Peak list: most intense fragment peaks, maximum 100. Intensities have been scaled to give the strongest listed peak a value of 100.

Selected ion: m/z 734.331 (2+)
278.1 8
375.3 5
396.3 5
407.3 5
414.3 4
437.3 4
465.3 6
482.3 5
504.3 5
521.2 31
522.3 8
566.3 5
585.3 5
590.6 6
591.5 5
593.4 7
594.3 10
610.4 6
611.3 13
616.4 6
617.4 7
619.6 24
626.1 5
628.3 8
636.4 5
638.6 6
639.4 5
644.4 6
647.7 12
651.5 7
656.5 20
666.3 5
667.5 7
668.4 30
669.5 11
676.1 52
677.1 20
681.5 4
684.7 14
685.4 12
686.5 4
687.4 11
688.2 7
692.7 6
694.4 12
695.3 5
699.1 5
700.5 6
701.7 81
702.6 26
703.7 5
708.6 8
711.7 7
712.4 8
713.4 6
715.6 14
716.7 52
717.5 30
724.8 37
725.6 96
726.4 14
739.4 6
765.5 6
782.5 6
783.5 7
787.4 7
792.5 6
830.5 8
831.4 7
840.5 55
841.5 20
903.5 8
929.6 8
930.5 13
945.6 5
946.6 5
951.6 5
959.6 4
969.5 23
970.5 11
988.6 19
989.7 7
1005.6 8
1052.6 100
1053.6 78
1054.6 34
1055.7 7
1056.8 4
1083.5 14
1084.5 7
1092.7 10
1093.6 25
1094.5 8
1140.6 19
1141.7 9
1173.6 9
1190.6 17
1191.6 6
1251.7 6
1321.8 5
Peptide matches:
1. VGGNGNETAFNEMK | 0.99
Modified residues: none; Formula: C60H94N18O23S; Calculated mass: 1466.6460 Da; Bond coverage: 10 of 13; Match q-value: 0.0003; Protein match: Hemagglutinin/adhesin cwpV (cwpV, Q188W0); Protein positions: 312-325; Protein's organism: Clostridioides difficile; Precursor neutral mass: 1466.647 Da
Annotated peaks:
* 278.1 = y2
* 407.3 = y3
* 521.2 = y4
* 668.4 = y5
* 739.4 = y6
* 840.5 = y7
* 969.5 = y8
* 1083.5 = y9
* 1140.6 = y10
* 656.5 = y12++
* 628.3 = b7
* 1190.6 = b12
* 504.3 = y4-NH3
* 951.6 = y8-H2O
* 482.3 = b6-NH3
* 610.4 = b7-H2O
* 611.3 = b7-NH3
* 712.4 = b8-NH3
* 782.5 = b9-H2O
* 783.5 = b9-NH3
* 929.6 = b10-H2O
* 930.5 = b10-NH3
* 1173.6 = b12-NH3
* 725.6 = parent-H2O++
* 522.3 = y4 13C
* 669.5 = y5 13C
* 841.5 = y7 13C
* 970.5 = y8 13C
* 1084.5 = y9 13C
* 1141.7 = y10 13C
* 1191.6 = b12 13C

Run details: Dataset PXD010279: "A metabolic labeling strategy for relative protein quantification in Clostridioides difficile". Origin (species): Clostridioides difficile 630. The study establishes 15N metabolic labeling for relative protein quantification in Clostridioides difficile 630Δerm. Cytosolic proteomes of cells grown in complex medium (BHI) and two minimal media (CDMM, CDCM), harvested in late exponential and early stationary phase in biological triplicates, were spiked with a 15N-labelled heavy standard and compared with label-free quantification (NSAF, LFQ). Proteolytic enzyme: trypsin. Mass spectrometer LTQ Orbitrap Velos, fragmentation CID. Low-resolution MS/MS; allow 0.5 m/z on fragment masses.